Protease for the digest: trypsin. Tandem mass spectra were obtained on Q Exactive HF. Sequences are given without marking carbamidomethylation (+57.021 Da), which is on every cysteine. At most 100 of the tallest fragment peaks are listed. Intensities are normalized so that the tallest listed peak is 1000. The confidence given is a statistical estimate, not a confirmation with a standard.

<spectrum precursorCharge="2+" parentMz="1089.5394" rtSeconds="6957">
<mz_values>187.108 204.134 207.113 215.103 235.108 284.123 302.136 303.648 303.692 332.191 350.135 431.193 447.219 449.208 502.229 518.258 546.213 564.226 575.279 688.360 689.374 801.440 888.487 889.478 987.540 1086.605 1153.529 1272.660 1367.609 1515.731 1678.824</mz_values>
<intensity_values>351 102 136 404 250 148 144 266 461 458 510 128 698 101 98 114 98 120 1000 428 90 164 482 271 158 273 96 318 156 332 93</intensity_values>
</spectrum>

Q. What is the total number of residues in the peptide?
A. The peptide is 22 residues long.

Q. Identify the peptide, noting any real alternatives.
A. DVSFDVNEGEVVSLIGAN[Deamidated]GAGK
Chance of being right: 90%
Alternatives: n/a

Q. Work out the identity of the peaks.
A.
575.279 y7
447.219 y5
350.135 int(SFD)
888.487 y10
332.191 y4
688.360 y8
215.103 b2
187.108 a2
1272.660 y14
1086.605 y12
235.108 int(SF)
801.440 y9
987.540 y11
284.123 b3-H2O
302.136 b3
207.113 int(SF-CO)
431.193 b4-H2O
564.226 b5
518.258 y6
204.134 y2
449.208 b4
546.213 b5-H2O

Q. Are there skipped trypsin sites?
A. No site was missed.

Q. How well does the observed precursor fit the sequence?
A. A theoretical m/z of 1089.5317 puts the error at +7.1 ppm.

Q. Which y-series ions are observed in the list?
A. y2, y4, y5, y6, y7, y8, y9, y10, y11, y12 and y14.